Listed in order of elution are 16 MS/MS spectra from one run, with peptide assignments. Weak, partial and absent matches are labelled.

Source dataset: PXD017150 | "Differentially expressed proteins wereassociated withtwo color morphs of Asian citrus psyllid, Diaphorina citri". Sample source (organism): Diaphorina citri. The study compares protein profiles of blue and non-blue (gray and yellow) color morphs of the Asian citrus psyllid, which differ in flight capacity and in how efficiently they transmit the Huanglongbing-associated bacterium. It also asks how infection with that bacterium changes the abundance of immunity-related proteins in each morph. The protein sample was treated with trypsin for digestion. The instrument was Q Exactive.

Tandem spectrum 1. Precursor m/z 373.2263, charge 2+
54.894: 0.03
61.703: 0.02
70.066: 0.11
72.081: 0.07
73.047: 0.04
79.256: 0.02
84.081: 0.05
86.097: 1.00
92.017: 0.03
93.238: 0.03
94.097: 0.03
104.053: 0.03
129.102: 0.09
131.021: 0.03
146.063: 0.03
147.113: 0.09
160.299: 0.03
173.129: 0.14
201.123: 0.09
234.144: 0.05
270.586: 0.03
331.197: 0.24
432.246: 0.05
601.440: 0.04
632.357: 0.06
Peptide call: LSLTPSK [95%]
Elemental formula: C33H60N8O11 | Mass error: -0.1 ppm | Intensity explained: 81% | Cleavages seen: 6 of 6
Peaks accounted for:
| m/z | ion |
|---|---|
| 86.10 | L/I immonium |
| 331.20 | y3 |
| 173.13 | a2 |
| 70.07 | P immonium |
| 129.10 | y1-H2O |
| 201.12 | b2 |
| 147.11 | y1 |
| 632.36 | y6 |
| 234.14 | y2 |
| 432.25 | y4 |
| 84.08 | K-NH3 immonium |

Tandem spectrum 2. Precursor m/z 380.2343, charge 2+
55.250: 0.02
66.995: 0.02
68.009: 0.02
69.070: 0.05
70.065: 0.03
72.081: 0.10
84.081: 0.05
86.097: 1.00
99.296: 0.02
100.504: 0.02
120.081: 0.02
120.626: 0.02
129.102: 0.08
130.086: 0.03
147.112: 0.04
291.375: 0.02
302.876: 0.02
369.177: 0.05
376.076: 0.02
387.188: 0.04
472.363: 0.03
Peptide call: no confident match

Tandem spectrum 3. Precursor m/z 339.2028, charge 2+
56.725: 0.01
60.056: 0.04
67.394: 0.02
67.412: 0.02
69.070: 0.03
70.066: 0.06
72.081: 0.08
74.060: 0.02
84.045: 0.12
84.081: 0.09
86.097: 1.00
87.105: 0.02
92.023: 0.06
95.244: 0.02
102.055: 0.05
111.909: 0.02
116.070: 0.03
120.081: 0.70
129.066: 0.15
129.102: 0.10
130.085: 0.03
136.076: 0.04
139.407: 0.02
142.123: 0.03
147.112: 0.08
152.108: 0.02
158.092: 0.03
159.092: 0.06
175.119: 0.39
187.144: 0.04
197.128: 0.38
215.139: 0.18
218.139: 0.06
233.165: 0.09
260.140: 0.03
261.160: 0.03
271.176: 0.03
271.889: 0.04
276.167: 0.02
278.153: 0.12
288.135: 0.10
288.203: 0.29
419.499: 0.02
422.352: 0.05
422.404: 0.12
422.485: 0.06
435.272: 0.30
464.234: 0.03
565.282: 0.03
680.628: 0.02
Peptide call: unidentified

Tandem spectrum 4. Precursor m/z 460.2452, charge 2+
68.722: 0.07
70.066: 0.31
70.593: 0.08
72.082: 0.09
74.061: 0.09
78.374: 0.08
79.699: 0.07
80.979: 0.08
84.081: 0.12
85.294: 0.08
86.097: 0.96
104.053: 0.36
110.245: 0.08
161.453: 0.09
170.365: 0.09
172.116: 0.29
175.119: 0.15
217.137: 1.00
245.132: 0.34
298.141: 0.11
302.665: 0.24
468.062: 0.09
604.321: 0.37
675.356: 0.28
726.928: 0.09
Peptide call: MLAPNFAR [55%]
Peaks accounted for:
| m/z | ion |
|---|---|
| 217.14 | a2 |
| 86.10 | L/I immonium |
| 604.32 | y5 |
| 104.05 | M immonium |
| 245.13 | b2 |
| 70.07 | P immonium |
| 675.36 | y6 |
| 302.67 | y5++ |
| 175.12 | y1 |

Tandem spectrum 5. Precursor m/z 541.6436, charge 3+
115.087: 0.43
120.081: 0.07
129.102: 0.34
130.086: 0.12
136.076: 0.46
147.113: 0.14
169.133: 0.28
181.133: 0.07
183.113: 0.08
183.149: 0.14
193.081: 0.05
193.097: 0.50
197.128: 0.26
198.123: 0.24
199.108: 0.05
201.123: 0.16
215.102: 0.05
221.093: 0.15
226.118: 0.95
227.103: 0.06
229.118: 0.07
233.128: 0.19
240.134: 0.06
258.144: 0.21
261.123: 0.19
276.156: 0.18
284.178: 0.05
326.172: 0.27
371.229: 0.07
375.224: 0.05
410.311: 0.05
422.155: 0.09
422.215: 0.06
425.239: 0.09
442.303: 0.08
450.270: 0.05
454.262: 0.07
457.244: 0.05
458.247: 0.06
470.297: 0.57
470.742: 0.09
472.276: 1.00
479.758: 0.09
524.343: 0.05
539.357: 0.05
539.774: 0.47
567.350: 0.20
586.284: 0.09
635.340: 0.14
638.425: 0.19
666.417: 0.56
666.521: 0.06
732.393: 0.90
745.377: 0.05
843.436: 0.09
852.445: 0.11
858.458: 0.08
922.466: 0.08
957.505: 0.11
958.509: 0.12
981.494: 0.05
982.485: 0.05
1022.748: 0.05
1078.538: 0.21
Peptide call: no confident match

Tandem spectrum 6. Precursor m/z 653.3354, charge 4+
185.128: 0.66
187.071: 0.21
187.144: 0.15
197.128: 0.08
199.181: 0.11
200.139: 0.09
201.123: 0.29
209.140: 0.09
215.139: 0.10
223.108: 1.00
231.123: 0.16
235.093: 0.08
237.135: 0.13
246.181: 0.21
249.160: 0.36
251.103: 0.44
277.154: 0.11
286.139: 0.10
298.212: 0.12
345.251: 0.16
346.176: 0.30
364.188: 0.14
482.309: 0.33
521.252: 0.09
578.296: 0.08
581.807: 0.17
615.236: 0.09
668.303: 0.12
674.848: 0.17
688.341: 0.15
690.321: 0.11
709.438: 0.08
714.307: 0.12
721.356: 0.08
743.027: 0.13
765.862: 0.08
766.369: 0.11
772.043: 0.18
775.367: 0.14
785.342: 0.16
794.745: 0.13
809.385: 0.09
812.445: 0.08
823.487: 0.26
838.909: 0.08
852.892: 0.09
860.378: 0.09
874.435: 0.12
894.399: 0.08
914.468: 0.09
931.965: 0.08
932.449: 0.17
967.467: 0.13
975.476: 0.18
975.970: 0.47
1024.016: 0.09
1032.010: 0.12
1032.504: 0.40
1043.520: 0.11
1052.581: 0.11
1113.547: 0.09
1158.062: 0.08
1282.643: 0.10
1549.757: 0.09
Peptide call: unknown

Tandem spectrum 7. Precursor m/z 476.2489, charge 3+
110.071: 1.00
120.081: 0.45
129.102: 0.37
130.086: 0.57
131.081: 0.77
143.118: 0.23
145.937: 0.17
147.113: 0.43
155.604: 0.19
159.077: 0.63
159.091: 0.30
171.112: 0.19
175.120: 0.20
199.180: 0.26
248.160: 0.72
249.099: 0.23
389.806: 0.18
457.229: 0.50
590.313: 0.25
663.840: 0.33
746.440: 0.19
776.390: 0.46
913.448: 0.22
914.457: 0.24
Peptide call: no peptide assigned

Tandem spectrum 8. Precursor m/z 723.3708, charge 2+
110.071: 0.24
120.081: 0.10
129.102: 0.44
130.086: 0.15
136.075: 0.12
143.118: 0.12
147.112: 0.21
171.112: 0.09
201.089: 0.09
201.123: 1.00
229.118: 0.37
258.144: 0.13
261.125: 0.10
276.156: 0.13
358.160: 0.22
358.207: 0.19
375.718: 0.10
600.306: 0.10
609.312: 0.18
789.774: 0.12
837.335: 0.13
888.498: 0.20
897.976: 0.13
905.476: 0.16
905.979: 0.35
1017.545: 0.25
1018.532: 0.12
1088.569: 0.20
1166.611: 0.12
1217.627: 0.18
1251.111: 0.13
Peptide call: DIESMKITAYFK [70%]
Peaks accounted for:
| m/z | ion |
|---|---|
| 201.12 | a2 |
| 129.10 | y1-H2O |
| 229.12 | b2 |
| 358.16 | b3 |
| 147.11 | y1 |
| 1088.57 | y9 |
| 609.31 | y10++ |
| 1217.63 | y10 |
| 130.09 | y1-NH3 |
| 136.08 | Y immonium |
| 120.08 | F immonium |
| 600.31 | y10-H2O++ |

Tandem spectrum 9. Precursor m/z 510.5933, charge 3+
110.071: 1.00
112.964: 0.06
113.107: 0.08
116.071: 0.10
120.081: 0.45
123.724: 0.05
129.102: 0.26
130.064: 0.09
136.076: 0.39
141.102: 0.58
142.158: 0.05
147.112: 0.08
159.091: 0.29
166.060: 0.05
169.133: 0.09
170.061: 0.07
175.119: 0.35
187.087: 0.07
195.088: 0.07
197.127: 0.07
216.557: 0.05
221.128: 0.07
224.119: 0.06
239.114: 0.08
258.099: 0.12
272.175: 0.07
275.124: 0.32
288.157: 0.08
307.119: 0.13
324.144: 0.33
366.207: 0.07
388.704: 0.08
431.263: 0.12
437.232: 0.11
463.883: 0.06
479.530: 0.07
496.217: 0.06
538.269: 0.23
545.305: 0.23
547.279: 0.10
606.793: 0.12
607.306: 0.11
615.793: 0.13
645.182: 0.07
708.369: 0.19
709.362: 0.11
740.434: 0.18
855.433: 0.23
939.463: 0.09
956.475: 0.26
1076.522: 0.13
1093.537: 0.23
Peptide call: no reliable match

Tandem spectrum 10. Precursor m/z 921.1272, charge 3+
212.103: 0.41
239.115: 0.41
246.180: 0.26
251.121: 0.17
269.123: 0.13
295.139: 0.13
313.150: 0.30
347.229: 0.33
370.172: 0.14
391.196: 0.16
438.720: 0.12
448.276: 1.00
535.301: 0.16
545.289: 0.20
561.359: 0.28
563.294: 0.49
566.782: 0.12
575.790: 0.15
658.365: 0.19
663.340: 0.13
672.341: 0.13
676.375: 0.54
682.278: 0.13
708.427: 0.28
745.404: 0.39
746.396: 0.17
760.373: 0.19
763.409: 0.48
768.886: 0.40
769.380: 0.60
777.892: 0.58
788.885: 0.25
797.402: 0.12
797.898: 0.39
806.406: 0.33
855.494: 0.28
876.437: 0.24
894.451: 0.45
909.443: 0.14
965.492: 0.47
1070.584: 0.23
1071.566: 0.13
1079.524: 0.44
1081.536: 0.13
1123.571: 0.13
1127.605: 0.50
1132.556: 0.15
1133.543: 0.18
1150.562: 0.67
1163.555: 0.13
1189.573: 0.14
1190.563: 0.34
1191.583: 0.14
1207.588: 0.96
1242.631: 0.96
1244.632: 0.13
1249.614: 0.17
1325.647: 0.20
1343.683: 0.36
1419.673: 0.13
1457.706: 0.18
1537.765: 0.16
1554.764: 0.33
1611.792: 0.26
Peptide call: no confident match

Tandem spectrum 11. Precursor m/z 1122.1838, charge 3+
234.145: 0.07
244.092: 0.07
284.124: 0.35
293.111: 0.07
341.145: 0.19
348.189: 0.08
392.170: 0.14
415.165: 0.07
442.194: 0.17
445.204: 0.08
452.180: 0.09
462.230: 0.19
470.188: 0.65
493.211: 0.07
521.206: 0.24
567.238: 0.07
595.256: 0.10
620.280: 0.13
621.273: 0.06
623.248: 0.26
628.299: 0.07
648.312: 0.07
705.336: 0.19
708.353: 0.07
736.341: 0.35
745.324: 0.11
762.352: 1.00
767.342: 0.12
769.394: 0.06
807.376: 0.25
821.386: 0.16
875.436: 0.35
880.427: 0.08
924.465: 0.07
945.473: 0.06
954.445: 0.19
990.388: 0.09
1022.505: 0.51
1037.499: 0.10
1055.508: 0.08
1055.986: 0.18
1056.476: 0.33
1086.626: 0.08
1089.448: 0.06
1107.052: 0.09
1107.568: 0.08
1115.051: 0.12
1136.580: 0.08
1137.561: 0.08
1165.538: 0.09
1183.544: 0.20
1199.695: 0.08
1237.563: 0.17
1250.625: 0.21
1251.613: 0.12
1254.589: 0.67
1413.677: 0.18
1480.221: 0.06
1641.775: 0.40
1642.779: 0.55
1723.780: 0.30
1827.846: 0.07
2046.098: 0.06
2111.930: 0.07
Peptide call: no reliable match

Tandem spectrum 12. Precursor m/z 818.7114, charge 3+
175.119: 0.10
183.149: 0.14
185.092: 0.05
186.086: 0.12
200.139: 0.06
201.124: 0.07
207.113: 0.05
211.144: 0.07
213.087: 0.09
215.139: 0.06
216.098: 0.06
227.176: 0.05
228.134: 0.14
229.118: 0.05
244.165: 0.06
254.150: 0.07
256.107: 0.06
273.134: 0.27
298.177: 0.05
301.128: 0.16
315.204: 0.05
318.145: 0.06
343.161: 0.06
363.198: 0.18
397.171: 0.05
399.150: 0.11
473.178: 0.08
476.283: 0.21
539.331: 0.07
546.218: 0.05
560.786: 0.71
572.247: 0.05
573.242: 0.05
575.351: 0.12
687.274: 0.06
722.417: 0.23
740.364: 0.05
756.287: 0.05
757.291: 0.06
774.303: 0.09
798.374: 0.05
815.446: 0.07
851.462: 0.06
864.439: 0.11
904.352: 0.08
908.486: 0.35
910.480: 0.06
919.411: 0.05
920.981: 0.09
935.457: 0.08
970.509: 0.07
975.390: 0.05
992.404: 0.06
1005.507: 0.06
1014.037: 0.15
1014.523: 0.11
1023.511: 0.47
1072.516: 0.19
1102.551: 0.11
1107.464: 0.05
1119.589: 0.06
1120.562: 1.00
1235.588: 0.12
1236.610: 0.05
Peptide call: no reliable match

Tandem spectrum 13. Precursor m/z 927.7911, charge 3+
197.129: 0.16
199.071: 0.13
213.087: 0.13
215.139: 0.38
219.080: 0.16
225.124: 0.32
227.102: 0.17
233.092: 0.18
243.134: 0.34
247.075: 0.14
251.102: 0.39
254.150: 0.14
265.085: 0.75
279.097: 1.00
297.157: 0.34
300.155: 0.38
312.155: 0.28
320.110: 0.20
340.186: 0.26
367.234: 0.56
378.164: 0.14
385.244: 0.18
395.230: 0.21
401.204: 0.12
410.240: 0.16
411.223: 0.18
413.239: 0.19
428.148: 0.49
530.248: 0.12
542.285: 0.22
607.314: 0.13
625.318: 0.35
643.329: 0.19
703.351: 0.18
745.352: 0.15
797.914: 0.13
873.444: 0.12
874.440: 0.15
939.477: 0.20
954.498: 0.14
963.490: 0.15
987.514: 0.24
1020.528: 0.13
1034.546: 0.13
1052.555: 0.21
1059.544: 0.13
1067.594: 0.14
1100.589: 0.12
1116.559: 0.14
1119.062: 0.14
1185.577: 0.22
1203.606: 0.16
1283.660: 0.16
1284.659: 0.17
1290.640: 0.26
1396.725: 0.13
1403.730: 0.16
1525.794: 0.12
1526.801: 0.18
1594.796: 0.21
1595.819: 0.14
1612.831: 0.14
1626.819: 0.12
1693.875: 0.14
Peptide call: ELGIETPAQLGYDKPELALESVYDM [90%]
Elemental formula: C124H193N27O43S | Mass error: +1.7 ppm | Intensity explained: 47% | Cleavages seen: 11 of 24
Peaks accounted for:
| m/z | ion |
|---|---|
| 265.09 | y2 |
| 428.15 | y3 |
| 300.16 | b3 |
| 215.14 | a2 |
| 625.32 | b6-H2O |
| 243.13 | b2 |
| 297.16 | int PAQ |
| 225.12 | b2-H2O |
| 340.19 | int PEL |
| 542.29 | b5 |
| 1052.56 | b10 |
| 395.23 | b4-H2O |
| 939.48 | b9 |
| 643.33 | b6 |
| 413.24 | b4 |
| 385.24 | a4 |
| 411.22 | int PELA |
| 410.24 | int PAQL |
| 963.49 | b18++ |
| 1119.06 | b21-H2O++ |
| 247.08 | y2-H2O |
| 378.16 | int VYD |
| 1612.83 | b15 |
| 954.50 | b18-H2O++ |
| 1034.55 | b10-H2O |
| 797.91 | b15-H2O++ |
| 401.20 | int GIET |

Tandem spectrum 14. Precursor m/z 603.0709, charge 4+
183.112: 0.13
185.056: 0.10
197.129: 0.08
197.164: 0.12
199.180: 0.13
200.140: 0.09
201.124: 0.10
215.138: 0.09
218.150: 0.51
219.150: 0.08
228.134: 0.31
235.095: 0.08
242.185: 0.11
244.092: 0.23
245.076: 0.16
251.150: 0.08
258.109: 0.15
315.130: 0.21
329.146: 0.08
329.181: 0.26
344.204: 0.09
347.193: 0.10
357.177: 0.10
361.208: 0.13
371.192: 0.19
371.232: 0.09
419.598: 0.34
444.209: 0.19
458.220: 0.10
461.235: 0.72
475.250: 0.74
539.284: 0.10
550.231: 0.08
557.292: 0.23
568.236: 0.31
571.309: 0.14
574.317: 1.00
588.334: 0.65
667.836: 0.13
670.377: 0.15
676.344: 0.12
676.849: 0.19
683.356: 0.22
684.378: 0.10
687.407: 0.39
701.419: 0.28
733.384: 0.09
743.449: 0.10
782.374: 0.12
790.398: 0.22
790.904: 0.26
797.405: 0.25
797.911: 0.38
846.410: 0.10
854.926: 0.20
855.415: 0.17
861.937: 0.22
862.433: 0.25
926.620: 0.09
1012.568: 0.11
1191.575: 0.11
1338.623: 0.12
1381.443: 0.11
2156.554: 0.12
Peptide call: no peptide assigned

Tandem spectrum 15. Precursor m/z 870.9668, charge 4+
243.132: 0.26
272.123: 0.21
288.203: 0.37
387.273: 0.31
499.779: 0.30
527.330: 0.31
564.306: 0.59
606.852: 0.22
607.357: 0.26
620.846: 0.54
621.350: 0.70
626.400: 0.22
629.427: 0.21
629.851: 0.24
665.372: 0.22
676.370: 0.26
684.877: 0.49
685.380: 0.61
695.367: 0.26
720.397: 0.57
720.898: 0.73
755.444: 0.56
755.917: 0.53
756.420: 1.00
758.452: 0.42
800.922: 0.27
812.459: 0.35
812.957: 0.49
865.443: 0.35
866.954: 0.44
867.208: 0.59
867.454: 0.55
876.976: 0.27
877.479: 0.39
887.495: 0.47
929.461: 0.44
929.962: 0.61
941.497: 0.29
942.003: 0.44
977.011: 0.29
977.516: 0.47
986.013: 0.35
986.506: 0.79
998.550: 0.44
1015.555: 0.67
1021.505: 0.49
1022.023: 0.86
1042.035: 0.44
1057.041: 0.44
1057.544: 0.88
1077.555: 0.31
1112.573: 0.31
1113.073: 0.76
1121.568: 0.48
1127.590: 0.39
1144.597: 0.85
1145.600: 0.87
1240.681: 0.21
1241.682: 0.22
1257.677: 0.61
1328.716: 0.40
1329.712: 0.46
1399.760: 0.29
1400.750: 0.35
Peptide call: none found

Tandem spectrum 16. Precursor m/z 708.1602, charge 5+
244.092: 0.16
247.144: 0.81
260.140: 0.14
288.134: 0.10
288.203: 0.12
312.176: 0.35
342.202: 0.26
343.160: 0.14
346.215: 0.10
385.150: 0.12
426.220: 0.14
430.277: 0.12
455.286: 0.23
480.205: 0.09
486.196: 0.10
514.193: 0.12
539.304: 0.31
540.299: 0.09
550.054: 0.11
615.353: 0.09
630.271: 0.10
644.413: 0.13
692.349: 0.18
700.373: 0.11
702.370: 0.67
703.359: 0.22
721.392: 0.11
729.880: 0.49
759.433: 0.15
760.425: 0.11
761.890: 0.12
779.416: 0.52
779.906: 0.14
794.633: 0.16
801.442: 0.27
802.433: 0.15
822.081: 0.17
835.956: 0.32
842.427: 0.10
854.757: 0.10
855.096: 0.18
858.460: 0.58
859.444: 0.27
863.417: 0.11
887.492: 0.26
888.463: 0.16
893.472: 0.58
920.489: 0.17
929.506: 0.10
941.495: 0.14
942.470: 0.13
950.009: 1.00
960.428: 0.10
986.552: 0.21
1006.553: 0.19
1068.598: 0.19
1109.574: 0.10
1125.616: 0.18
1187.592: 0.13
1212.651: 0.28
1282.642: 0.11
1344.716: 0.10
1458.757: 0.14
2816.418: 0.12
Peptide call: VFVQDTWVTSGVDHMMHLLQSGPIGVYLNHR [90%]
Elemental formula: C159H242N44O44S2 | Mass error: +4.3 ppm | Intensity explained: 33% | Cleavages seen: 14 of 30
Peaks accounted for:
| m/z | ion |
|---|---|
| 247.14 | b2 |
| 702.37 | y5 |
| 858.46 | y7 |
| 312.18 | y2 |
| 539.30 | y4 |
| 1212.65 | y11 |
| 801.44 | y6 |
| 1068.60 | y9 |
| 1125.62 | y10 |
| 855.10 | y23+++ isotope |
| 426.22 | y3 |
| 343.16 | int VQD |
| 1187.59 | y21++ |
| 854.76 | y23+++ |
| 1109.57 | y19++ |
| 346.22 | b3 |